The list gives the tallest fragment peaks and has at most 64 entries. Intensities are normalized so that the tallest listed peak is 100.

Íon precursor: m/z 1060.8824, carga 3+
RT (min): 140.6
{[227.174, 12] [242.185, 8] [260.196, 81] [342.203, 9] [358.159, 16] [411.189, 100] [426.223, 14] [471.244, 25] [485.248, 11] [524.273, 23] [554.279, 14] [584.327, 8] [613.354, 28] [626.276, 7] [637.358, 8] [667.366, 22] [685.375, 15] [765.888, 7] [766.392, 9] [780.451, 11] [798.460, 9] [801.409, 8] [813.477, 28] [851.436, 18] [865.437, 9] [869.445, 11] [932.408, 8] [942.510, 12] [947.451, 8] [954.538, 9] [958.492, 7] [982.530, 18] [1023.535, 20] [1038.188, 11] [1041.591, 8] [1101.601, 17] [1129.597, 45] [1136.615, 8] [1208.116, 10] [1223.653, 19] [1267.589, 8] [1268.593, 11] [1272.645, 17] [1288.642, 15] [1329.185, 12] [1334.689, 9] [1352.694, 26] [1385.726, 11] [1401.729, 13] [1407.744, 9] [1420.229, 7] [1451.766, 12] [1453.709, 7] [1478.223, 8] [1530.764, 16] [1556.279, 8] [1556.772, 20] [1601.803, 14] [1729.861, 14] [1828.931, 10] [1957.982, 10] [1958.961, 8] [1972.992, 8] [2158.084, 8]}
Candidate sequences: {"ILDELTLC[Carbamidomethyl]KSDLEAQVESLKEELLC[Trioxidation]LK": "tentative", "ILDELTLC[Carbamidomethyl]KSDLEAQVESLKEELIC[Trioxidation]LK": "tentative"}
These differ only by I and L, which have the same mass.
Neutral mass: 3179.625 Da
What each peak is (first sequence): 227.17: b2+, 242.19: y2-H2O+, 260.20: y2+, 342.20: b3+, 358.16: int. LDE, 411.19: y3+, 471.24: b4+, 524.27: y4+, 584.33: b5+, 637.36: y5+, 667.37: b6-H2O+, 685.38: b6+, 765.89: b13++, 766.39: y6+, 780.45: b7-H2O+, 798.46: b7+, 801.41: b14++, 865.44: b15++, 958.49: b8+, 1023.54: y8+, 1136.62: y9+, 1208.12: b21++, 1223.65: y10+, 1272.65: b22++, 1288.64: b11+, 1329.19: b23++, 1334.69: y11-H2O+, 1352.69: y11+, 1385.73: b24++, 1401.73: b12+, 1420.23: y24++, 1451.77: y12+, 1530.76: b13+, 1601.80: b14+, 1729.86: b15+, 1828.93: b16+, 1957.98: b17+, 2158.08: b19+

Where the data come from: Organisms in this study: Homo sapiens and Mus musculus. Digestion protease: trypsin. The mass spectrometer was Q Exactive.